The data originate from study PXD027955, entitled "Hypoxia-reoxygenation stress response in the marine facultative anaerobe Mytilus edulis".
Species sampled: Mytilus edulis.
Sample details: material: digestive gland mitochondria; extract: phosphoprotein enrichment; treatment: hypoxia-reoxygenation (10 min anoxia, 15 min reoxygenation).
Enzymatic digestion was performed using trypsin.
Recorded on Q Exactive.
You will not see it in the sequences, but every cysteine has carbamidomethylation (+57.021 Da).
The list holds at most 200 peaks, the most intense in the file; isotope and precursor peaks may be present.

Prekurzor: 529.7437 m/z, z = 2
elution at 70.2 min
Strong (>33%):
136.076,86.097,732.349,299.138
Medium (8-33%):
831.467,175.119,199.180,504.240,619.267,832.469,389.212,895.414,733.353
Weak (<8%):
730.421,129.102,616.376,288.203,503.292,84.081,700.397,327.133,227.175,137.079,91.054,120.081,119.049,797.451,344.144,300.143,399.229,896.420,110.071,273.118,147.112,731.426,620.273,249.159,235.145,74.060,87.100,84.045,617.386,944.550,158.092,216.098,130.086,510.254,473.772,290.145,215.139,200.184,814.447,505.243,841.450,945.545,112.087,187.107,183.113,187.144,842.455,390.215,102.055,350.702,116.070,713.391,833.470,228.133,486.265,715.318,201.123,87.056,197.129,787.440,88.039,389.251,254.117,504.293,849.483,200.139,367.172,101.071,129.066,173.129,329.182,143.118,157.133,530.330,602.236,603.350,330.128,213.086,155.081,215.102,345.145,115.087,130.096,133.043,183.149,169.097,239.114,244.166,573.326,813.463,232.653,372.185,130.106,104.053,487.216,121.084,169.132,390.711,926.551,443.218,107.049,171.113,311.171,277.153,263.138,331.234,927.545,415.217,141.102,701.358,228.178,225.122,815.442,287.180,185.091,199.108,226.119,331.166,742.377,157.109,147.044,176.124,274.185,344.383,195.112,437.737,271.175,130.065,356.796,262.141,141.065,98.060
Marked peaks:
  175.12 y1
  290.15 y2
  389.21 y3
  504.24 y4
  619.27 y5
  732.35 y6
  895.41 y7
  327.13 b2
  157.11 y1-H2O
  158.09 y1-NH3
  273.12 y2-NH3
  372.19 y3-NH3
  487.22 y4-NH3
  602.24 y5-NH3
  715.32 y6-NH3
  299.14 a2
  187.11 internal DV-CO
  215.10 internal DV
  249.16 internal YL-CO
  277.15 internal YL
  330.13 internal DDV
  344.14 internal LDD
  86.10 L/I immonium
  88.04 D immonium
  112.09 R-NH3 immonium
  136.08 Y immonium
  87.10 L/I immonium 13C
  137.08 Y immonium 13C
  176.12 y1 13C
  300.14 a2 13C
  345.15 internal LDD 13C
  390.22 y3 13C
  505.24 y4 13C
  620.27 y5 13C
  733.35 y6 13C
  896.42 y7 13C
Top candidate: YYLDDVDR (confident, 99%)
Elemental formula: C47H67N11O17
From protein: Guanine nucleotide-binding protein subunit alpha (MEDL_28336, A0A8S3S5V7)
Residues: 155-162
Precursor neutral mass: 1057.473 Da
Residues the ladder does not order: none